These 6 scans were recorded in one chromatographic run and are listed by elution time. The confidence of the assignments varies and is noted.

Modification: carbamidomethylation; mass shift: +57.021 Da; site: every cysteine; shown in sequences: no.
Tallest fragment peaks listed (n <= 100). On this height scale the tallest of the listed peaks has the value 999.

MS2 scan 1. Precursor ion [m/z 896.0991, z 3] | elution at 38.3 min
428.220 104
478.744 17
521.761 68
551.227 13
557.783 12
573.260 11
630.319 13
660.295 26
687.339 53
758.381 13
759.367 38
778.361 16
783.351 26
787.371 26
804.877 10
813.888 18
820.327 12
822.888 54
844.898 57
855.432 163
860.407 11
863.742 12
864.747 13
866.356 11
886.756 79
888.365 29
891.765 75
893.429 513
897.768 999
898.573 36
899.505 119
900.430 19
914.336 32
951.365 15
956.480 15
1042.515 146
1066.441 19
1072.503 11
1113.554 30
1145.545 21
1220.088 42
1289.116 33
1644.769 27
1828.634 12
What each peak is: y10(2+) = 521.761; y5 = 573.260; y6 = 660.295; y7 = 759.367; b15-H2O(2+) = 778.361; b15(2+) = 787.371; b16-H2O(2+) = 813.888; b16(2+) = 822.888; y10 = 1042.515; y21(2+) = 1072.503; y11 = 1113.554; b16 = 1644.769
Suggested sequence: KEGEVQQVSSN(deam)GESLAPSVVSGDPER, outside chance; KEGEVQQ(deam)VSSNGESLAPSVVSGDPER, outside chance; KEGEVQ(deam)QVSSNGESLAPSVVSGDPER, outside chance
Observed mass: 2685.275 Da

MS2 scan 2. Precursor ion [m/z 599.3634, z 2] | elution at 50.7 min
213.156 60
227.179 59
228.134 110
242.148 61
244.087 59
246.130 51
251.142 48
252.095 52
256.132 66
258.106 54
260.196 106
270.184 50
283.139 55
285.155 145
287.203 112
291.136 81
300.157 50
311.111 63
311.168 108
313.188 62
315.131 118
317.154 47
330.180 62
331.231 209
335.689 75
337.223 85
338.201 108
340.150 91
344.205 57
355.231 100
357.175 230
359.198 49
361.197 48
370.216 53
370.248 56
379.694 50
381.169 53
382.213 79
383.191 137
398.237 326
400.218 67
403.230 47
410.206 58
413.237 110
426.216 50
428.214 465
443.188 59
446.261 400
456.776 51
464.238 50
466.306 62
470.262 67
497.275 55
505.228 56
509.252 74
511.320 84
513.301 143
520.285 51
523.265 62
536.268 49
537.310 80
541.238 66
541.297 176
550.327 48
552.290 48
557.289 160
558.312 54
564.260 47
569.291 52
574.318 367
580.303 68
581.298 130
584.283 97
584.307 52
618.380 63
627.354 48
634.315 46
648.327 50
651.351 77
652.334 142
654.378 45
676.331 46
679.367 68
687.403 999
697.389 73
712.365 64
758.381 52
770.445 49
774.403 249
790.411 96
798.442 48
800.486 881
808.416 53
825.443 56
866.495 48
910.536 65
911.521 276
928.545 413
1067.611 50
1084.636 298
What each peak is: internal-VQ = 228.134; internal-QI = 242.148; y2 = 260.196; b3 = 270.184; internal-GVQ = 285.155; internal-N(deam)AL = 300.157; internal-QN(deam)A = 315.131; y3 = 331.231; y6-NH3(2+) = 335.689; y6(2+) = 344.205; internal-QII = 355.231; internal-IQN(deam) = 357.175; a4 = 370.248; b4 = 398.237; internal-IQN(deam)A = 428.214; y4 = 446.261; internal-IIQN(deam) = 470.262; b5 = 511.320; y5-NH3 = 557.289; y5 = 574.318; y6 = 687.403; y7 = 800.486; y8-NH3 = 911.521; y8 = 928.545; y10-NH3 = 1067.611; y10 = 1084.636
Suggested sequence: IGVQIIQN(deam)ALK, secure
Calculated monoisotopic mass: 1196.7129 Da | Backbone bonds with an ion: 8 of 10 | Observed mass: 1196.712 Da

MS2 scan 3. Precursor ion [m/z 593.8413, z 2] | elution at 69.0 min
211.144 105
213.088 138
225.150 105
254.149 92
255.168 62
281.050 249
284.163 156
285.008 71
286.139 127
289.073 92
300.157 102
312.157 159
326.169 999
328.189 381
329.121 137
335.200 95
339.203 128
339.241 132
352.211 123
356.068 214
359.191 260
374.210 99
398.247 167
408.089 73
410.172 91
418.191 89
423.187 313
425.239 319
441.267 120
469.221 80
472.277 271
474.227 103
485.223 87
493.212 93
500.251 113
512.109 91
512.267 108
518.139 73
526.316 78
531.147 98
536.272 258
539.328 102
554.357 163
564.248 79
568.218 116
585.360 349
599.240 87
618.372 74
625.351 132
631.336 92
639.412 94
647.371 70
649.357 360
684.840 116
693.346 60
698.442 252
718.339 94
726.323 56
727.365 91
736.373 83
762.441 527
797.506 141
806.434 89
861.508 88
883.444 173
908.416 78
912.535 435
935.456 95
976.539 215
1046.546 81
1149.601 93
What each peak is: b2 = 211.144; internal-ADV = 286.139; b3 = 326.169; y3-CH4SO = 359.191; internal-LLM(ox) = 374.210; y3 = 423.187; b4 = 425.239; internal-DVLL = 441.267; y4-CH4SO = 472.277; y4 = 536.272; y5-CH4SO = 585.360; y5 = 649.357; y6-CH4SO = 698.442; y6 = 762.441; y7-CH4SO = 797.506; y7 = 861.508; y8-CH4SO = 912.535; y8 = 976.539
Suggested sequence: (+26)-IADVLLLM(ox)EK, probable
Calculated monoisotopic mass: 1185.6679 Da | Backbone bonds with an ion: 6 of 9 | Observed mass: 1185.668 Da

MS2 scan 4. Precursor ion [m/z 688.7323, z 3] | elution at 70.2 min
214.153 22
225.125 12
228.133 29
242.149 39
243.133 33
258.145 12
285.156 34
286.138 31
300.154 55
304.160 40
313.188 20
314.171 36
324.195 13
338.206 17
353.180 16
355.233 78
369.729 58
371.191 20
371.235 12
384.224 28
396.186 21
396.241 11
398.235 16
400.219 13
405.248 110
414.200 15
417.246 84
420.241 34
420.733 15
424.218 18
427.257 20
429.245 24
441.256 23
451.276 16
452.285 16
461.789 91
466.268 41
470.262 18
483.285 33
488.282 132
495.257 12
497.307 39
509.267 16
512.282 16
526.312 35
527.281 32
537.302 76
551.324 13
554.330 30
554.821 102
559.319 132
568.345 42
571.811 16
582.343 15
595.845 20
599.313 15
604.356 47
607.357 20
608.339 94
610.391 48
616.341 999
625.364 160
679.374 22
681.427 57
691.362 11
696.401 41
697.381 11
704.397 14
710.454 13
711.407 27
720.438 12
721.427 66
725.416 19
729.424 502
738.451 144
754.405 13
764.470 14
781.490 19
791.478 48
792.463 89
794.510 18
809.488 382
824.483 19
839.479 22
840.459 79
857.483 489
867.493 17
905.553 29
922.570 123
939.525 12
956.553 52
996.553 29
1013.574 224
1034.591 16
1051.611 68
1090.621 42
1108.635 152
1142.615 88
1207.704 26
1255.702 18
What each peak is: a3 = 214.153; b5(2+) = 228.133; b3 = 242.149; b7(2+) = 313.188; internal-AQ(-nh3)AV = 353.180; b8(2+) = 369.729; b9-H2O(2+) = 396.241; b9(2+) = 405.248; y9(2+) = 537.302; b7-H2O = 607.357; b7-NH3 = 608.339; b7 = 625.364; a8 = 710.454; b8-H2O = 720.438; b8-NH3 = 721.427; b8 = 738.451; a9 = 781.490; b9-H2O = 791.478; b9-NH3 = 792.463; b9 = 809.488; b12 = 1090.621
Suggested sequence: AVARGAVIAQ(-nh3)AVAMVLEKQR, outside chance; AVARGAIVAQ(-nh3)AVAMVLEKQR, outside chance
Observed mass: 2063.175 Da

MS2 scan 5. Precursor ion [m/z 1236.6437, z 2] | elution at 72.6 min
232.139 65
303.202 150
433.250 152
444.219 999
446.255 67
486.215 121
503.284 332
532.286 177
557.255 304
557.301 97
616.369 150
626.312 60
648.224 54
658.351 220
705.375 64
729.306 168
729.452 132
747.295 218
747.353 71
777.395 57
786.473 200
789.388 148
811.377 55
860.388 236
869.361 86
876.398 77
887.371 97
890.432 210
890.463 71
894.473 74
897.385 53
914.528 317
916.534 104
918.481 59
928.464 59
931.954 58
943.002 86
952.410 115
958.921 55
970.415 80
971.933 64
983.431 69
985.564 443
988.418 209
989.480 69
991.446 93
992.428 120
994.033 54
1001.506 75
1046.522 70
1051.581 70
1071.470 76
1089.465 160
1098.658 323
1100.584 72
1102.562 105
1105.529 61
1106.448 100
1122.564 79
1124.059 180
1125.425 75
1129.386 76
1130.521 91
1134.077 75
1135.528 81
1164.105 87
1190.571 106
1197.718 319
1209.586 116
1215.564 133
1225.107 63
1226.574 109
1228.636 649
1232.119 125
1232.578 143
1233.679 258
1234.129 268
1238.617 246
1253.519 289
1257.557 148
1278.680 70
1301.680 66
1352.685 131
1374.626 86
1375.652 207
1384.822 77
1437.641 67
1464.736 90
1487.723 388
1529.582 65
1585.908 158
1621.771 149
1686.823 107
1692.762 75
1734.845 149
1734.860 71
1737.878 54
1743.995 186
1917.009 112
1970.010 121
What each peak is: y3 = 303.202; b4 = 486.215; y5 = 503.284; b5 = 557.255; y6 = 616.369; b7 = 729.306; y7 = 729.452; y8 = 786.473; b9-H2O = 869.361; b9 = 887.371; y9 = 914.528; b10-H2O = 970.415; y10 = 985.564; b10 = 988.418; y21(2+) = 994.033; b11-H2O = 1071.470; b11 = 1089.465; y11 = 1098.658; y12 = 1197.718; b13-H2O = 1257.557; b14 = 1374.626; b15 = 1487.723; y16 = 1585.908; b17 = 1686.823; y18 = 1743.995; b20 = 1970.010
Suggested sequence: (ac)-TNDLAGDGTTTSVVLAQGLIAEGVK, probable
Calculated monoisotopic mass: 2471.2755 Da | Backbone bonds with an ion: 15 of 24 | Observed mass: 2471.273 Da

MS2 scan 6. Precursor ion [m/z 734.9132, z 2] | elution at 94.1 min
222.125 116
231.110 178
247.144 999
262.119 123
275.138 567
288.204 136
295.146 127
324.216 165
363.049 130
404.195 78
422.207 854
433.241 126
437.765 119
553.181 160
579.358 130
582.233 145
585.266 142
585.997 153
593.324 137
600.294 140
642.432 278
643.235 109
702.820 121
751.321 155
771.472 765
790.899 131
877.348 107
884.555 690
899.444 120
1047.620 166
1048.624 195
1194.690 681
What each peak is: a2 = 247.144; b2 = 275.138; y2 = 288.204; internal-FF = 295.146; b3-H2O = 404.195; b3 = 422.207; b4 = 585.266; y5 = 642.432; y6 = 771.472; y7 = 884.555; y8 = 1047.620; y8 M+1 = 1048.624; y9 = 1194.690
Suggested sequence: (+26)-TFFYLEQLILR, favoured
Observed mass: 1467.812 Da

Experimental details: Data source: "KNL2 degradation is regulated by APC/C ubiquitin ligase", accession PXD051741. The sample was sourced from Arabidopsis thaliana. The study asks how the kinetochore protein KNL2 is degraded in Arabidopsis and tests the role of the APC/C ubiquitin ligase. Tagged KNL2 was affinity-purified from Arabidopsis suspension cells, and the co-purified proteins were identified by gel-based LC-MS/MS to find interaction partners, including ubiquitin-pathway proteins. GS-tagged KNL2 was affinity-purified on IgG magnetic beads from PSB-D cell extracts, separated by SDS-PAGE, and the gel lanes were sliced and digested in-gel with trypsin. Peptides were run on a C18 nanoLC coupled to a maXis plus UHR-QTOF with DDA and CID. Enzymatic digestion was performed using trypsin. The data come from maXis.